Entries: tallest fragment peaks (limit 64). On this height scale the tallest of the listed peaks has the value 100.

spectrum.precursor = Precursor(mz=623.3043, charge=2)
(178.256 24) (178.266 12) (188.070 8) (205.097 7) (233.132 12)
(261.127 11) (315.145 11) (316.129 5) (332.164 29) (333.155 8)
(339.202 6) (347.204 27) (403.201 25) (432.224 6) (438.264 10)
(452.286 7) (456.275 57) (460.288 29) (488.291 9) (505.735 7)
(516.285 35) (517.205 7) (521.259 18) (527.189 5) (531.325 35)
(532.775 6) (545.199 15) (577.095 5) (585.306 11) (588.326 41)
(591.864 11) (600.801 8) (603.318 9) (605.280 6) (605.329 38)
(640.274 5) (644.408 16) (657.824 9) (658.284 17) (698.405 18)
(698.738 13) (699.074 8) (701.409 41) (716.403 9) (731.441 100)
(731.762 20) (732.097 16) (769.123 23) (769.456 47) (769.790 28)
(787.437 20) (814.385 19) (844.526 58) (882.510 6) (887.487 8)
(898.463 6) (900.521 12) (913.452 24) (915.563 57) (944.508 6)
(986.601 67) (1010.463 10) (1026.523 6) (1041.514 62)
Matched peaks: 205.097 [y(1)]; 333.155 [y(2)]; 432.224 [y(3)]; 588.326 [y(4)]; 701.409 [y(5)]; 887.487 [y(6)]; 944.508 [y(7)]; 545.199 [b(5)]; 658.284 [b(6)]; 814.385 [b(7)]; 913.452 [b(8)]; 1041.514 [b(9)]; 521.259 [b(9) 2+]; 315.145 [y(2)-H2O]; 316.129 [y(2)-NH3]; 527.189 [b(5)-H2O]; 640.274 [b(6)-H2O]; 517.205 [a(5)]; 456.275 [int(WIR)]
Proposed peptide: GEDGWIRVQW
ID confidence: high
Mods: none
Monoisotopic mass: 1244.5938 Da
Neutral mass: 1244.594 Da

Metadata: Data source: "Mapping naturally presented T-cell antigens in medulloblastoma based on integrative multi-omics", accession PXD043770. Taxon: Homo sapiens. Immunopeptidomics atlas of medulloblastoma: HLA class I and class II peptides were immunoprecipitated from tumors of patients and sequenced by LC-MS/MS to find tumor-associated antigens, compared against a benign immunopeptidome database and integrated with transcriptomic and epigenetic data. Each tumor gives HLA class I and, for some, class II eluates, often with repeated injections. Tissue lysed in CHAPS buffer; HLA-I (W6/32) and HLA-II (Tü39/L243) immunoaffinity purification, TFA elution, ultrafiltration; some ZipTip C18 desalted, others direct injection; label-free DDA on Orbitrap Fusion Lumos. The sample: material: brain tumor tissue; clinical group: medulloblastoma; extract: HLA class I immunoprecipitation (W6/32). The peptides were measured without protease digestion. Instrument: Orbitrap Fusion Lumos (fragmentation by CID).